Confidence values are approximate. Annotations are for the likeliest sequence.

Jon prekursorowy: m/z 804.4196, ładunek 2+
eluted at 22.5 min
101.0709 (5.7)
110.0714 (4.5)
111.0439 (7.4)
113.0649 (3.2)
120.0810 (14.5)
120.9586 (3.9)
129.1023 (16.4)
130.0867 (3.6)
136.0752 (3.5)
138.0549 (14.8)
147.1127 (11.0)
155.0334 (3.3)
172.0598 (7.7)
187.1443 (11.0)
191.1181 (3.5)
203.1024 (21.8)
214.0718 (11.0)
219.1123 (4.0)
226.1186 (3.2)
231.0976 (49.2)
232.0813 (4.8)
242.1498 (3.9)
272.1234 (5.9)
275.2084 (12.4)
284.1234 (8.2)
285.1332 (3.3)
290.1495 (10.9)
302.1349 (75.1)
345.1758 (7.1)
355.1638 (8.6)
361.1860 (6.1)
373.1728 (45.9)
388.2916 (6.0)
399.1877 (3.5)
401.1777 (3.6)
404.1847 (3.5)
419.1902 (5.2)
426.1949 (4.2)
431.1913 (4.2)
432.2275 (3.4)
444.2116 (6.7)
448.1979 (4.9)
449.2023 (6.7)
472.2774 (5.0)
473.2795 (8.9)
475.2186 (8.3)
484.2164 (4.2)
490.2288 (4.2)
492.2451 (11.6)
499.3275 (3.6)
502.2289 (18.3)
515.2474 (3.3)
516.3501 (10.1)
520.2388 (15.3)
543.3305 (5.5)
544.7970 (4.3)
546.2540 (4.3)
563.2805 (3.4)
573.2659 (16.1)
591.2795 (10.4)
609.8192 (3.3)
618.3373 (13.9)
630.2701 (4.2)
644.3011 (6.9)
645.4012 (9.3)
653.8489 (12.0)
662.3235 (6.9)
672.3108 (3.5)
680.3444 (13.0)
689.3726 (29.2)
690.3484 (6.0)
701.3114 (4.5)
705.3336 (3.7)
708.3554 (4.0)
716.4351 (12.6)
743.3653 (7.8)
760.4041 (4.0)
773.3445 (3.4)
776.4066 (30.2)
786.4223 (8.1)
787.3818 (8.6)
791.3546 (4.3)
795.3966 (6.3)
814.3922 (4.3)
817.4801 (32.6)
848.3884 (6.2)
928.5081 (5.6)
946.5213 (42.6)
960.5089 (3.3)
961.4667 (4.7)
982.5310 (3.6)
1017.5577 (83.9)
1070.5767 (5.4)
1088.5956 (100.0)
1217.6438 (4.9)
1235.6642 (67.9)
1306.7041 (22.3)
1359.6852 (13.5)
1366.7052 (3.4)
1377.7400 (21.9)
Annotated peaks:
ion	m/z
y_1 +K	147.1127
y_2 +K	275.2084
y_3 +I	388.2916
y_4 +Q	516.3501
y_5 +E	645.4012
y_6 +A	716.4351
y_7 +T	817.4801
y_8 +E	946.5213
y_9 +A	1017.5577
y_10 +A	1088.5956
y_10++	544.7970
y_11 +F	1235.6642
y_11++	618.3373
y_12 +A	1306.7041
y_12++	653.8489
y_13 +A	1377.7400
y_13++	689.3726
b_2 +TE	231.0976
b_3 +A	302.1349
b_4 +A	373.1728
b_5 +F	520.2388
b_6 +A	591.2795
b_8 +AE	791.3546
y_1-H2O	129.1023
y_1-NH3	130.0867
y_4-NH3	499.3275
y_8-H2O	928.5081
y_10-H2O	1070.5767
y_11-H2O	1217.6438
y_11-NH3++	609.8192
b_3-H2O	284.1234
b_4-H2O	355.1638
b_5-H2O	502.2289
b_6-H2O	573.2659
b_7-H2O	644.3011
b_8-H2O	773.3445
a_2	203.1024
a_4	345.1758
a_5	492.2451
a_6	563.2805
AF-CO internal	191.1181
AF internal	219.1123
QI internal	242.1498
EAA internal	272.1234
AAF internal	290.1495
AAFA internal	361.1860
EAAF internal	419.1902
Q immonium	101.0709
F immonium	120.0810
Top hit: TEAAFAAETAEQIKK
Match probability: 99%
Mods: none
Monoisotopic mass: 1606.8203 Da
Share of listed intensity explained: 74%
Cleavages seen: 13 of 14
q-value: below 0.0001
Protein match: peptidylprolyl isomerase (Celly_0268, F0RH65)
Neutral mass: 1606.825 Da

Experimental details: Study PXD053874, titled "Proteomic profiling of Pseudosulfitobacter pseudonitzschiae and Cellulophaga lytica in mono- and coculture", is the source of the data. Species in the dataset: Cellulophaga lytica and Pseudosulfitobacter pseudonitzschiae. Experimental condition: material: cells from agar colonies; medium: RMAR agar (1.2% agar). Digestion: trypsin. Instrument: Orbitrap Exploris 480; fragmentation: HCD.